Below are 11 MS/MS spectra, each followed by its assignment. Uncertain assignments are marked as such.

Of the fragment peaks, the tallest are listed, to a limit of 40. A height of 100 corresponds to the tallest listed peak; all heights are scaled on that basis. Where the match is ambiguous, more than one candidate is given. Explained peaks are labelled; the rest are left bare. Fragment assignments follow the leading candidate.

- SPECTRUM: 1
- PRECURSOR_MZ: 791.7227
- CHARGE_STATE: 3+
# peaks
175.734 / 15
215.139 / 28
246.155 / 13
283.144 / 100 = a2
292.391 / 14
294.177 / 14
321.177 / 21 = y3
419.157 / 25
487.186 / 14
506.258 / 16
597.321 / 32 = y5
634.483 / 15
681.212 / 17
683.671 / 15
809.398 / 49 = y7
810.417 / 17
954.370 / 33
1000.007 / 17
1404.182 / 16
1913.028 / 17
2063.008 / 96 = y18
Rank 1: YFDAANRPIM[Oxidation]QLQPDYISSK (60%)
Precursor neutral mass: 2372.146 Da

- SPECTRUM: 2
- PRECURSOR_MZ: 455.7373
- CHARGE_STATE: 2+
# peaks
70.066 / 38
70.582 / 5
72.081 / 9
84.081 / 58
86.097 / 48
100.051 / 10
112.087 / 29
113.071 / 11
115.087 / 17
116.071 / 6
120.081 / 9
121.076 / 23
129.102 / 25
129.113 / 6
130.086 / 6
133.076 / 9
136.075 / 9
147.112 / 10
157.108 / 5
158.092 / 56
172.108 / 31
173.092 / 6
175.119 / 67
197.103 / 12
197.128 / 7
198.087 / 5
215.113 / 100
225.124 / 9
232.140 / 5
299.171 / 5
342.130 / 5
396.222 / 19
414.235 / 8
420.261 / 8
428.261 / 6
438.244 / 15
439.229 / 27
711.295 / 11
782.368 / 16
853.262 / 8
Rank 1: none found
Precursor neutral mass: 909.460 Da

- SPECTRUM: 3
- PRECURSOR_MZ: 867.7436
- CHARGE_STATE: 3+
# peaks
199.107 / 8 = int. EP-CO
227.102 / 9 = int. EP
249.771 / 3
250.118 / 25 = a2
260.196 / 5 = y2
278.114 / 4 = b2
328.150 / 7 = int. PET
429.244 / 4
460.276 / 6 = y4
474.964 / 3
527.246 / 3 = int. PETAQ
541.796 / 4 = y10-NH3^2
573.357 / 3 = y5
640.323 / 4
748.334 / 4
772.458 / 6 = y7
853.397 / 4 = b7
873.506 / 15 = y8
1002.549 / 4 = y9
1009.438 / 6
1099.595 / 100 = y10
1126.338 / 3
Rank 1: NYPAFLM[Oxidation]GDFNSEPETAQIAEIK (90%)
Theoretical neutral mass: 2600.2105 Da; Cleavages seen: 9 of 22; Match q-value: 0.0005; Precursor neutral mass: 2600.209 Da; Stretches of unproven order: N1-Y2, P3-M7, G8-E13, A17-Q18, A20-E21, I22-K23

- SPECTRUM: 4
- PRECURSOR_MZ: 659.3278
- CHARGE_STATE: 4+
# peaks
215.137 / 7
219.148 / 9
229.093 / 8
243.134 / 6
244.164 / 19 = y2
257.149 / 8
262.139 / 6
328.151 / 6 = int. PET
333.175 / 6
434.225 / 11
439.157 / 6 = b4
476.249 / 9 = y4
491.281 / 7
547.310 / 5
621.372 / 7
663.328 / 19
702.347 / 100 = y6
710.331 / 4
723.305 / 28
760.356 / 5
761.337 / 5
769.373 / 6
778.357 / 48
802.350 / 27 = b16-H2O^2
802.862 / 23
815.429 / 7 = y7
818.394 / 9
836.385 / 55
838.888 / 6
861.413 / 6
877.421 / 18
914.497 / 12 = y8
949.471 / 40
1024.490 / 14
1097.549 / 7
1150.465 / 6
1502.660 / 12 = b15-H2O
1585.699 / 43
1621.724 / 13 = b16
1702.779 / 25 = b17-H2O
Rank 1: DDAHGFGALEHPTATTVVLPETMPK (90%)
Theoretical neutral mass: 2633.2796 Da; Cleavages seen: 7 of 24; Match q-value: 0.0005; Precursor neutral mass: 2633.282 Da; Stretches of unproven order: D1-H4, G5-T16, P20-E21, T22-M23, P24-K25

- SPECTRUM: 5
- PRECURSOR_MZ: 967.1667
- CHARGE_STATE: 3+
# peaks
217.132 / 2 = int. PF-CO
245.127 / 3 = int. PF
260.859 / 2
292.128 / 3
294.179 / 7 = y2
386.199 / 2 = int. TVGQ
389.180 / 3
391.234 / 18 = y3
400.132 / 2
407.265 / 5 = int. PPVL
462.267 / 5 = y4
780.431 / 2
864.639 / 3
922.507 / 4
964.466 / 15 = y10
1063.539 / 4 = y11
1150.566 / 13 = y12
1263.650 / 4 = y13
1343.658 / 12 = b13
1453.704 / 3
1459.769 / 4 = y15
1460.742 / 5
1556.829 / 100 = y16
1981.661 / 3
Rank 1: LGC[Carbamidomethyl]STPQTITVGQPPVLSVDASSAAAPFK (90%)
Theoretical neutral mass: 2898.4797 Da; Cleavages seen: 9 of 28; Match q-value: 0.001; Precursor neutral mass: 2898.478 Da; Stretches of unproven order: L1-Q13, P15-V16, D20-A25, F28-K29

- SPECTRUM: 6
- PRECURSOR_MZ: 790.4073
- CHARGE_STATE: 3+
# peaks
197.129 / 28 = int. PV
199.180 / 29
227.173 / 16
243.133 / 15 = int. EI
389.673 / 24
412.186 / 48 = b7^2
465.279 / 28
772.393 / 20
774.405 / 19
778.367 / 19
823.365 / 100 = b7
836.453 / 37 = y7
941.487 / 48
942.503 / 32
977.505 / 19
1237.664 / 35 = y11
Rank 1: HQSLNENPVLTNSVTEIFAQK (60%)
Precursor neutral mass: 2368.200 Da

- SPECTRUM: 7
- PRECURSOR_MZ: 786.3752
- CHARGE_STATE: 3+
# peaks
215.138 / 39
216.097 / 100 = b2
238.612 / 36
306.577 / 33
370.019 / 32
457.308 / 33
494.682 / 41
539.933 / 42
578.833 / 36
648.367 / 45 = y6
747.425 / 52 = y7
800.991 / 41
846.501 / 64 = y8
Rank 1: SQTFDVSQGNSDSSAVVTASEIK (60%)
Precursor neutral mass: 2356.104 Da

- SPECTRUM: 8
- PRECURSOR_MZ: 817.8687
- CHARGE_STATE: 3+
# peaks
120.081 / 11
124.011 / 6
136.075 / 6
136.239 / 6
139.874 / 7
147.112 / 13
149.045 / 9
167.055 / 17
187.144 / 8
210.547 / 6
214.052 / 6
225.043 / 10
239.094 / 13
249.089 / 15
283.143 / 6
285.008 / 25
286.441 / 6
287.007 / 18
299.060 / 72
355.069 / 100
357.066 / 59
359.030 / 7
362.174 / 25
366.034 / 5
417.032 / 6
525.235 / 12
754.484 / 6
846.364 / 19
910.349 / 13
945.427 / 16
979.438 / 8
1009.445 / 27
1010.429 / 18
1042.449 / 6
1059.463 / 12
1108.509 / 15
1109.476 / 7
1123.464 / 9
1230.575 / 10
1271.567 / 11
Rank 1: no reliable match
Precursor neutral mass: 2450.584 Da

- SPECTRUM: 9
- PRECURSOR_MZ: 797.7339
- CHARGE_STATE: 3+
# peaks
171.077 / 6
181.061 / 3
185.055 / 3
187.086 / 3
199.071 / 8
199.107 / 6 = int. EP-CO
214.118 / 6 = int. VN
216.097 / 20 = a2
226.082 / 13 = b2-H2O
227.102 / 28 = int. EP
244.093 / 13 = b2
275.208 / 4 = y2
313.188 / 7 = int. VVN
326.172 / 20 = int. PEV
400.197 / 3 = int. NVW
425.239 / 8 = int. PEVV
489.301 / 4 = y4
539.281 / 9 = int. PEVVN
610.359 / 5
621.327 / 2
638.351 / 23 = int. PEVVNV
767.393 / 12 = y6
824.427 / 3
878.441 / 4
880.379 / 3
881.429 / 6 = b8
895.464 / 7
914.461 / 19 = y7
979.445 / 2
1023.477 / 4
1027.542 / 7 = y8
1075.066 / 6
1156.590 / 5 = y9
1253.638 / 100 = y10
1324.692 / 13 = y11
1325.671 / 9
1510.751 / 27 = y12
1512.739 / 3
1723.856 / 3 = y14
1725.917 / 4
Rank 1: NEPEVVNVWAPEIFYDDVKK (99%)
Theoretical neutral mass: 2390.1794 Da; Cleavages seen: 11 of 19; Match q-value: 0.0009; Precursor neutral mass: 2390.180 Da; Stretches of unproven order: N1-E2, P3-V6, N7-V8, Y15-D16, D17-V18

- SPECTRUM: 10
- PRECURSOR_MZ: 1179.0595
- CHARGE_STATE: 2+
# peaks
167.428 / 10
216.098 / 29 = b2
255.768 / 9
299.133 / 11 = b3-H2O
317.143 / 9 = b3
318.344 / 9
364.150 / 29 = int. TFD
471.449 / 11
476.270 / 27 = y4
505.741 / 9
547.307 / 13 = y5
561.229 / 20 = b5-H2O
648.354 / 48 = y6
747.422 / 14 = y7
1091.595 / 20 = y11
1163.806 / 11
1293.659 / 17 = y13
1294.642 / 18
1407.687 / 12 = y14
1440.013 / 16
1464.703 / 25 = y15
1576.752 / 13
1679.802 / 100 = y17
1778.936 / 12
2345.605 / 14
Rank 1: SQTFDVSQGNSDSSAVVTASEIK (99%)
Theoretical neutral mass: 2356.1030 Da; Cleavages seen: 11 of 22; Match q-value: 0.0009; Precursor neutral mass: 2356.104 Da; Stretches of unproven order: S1-Q2, F4-V6, S7-Q8, S11-D12, S13-V16, S20-K23

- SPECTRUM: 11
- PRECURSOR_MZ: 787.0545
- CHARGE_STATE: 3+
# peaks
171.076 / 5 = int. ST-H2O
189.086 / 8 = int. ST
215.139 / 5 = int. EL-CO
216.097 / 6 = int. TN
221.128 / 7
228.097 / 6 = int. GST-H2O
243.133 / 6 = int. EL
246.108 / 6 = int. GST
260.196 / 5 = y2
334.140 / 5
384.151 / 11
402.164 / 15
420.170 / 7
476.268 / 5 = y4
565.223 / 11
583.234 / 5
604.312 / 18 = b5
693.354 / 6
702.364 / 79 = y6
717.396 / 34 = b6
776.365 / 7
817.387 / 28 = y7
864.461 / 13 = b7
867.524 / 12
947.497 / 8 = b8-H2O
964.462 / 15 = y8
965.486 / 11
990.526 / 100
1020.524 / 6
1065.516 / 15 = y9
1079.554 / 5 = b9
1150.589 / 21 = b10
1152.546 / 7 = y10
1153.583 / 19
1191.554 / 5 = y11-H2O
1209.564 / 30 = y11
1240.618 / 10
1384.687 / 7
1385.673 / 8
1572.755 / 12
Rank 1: KVM[Oxidation]TQIFTNAGSTFDPESELK (99%)
Theoretical neutral mass: 2358.1413 Da; Cleavages seen: 12 of 20; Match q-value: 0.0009; Precursor neutral mass: 2358.142 Da; Stretches of unproven order: K1-Q5, T8-N9, P16-E17, S18-E19, L20-K21

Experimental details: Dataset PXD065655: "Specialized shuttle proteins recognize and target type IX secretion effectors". Taxon: Flavobacterium johnsoniae. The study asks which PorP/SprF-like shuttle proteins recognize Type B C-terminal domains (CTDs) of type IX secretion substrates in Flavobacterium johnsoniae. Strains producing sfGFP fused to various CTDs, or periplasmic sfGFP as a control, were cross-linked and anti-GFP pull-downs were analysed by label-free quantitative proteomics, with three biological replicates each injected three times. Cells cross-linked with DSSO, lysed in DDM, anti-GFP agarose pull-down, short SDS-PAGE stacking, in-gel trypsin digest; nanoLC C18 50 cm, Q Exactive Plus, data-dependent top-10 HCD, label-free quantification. Enzymatic digestion was performed using trypsin. The instrument used was Q Exactive Plus. Where isotope peaks gave a fragment's charge, it was converted to its singly charged m/z.